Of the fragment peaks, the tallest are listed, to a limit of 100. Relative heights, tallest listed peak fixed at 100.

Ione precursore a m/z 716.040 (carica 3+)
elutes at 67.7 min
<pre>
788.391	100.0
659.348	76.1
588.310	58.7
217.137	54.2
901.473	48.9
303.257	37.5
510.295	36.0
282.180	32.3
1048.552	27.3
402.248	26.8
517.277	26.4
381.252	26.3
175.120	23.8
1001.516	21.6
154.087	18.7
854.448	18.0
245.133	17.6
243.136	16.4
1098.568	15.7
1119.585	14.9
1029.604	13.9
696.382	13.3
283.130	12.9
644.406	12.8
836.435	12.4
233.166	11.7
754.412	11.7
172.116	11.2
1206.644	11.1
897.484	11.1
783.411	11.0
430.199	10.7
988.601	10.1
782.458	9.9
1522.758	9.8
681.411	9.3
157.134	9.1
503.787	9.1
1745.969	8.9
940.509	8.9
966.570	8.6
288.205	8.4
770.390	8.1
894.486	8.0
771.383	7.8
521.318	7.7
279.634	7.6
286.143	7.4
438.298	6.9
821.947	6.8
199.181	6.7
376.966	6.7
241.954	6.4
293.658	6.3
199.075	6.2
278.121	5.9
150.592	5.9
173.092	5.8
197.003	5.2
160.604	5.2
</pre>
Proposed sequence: MIPK(prop)VEWSAFLEAADNLR (high, 85%) / anything else (very low, 15%)
PTMs: propionylation on K4; Formula: C98H152N24O28S; Matched intensity: 63%; Backbone bonds with an ion: 13 of 17; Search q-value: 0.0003; Protein match: Multifunctional methyltransferase subunit TRM112-like protein (TRMT112, Q9UI30); Position in protein: 45-62; Organism: Homo sapiens; Neutral mass: 2145.098 Da
Marked peaks: y1 = 175.120, a2 = 217.137, int LE = 243.136, b2 = 245.133, int PK(prop) = 282.180, y5-NH3²⁺ = 286.143, y2 = 288.205, int PK(prop)V = 381.252, y3 = 402.248, int PK(prop)VE = 510.295, y4 = 517.277, y5 = 588.310, y6 = 659.348, b6 = 754.412, y7-H2O = 770.390, b13-NH3²⁺ = 771.383, int PK(prop)VEWS = 783.411, y7 = 788.391, y8 = 901.473, b7 = 940.509, y9 = 1048.552, b9 = 1098.568, y10 = 1119.585

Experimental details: Source organism: Homo sapiens. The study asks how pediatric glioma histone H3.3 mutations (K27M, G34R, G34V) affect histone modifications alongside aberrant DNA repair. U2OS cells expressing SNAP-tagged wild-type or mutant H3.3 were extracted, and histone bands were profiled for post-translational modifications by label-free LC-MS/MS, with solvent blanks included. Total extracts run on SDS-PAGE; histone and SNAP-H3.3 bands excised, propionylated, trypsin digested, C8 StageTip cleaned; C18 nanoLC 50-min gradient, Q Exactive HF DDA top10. Sample details: strain: U2OS; material: cells (histone gel bands from total extract). Cleaved with trypsin. Mass spectrometer Q Exactive HF, fragmentation HCD.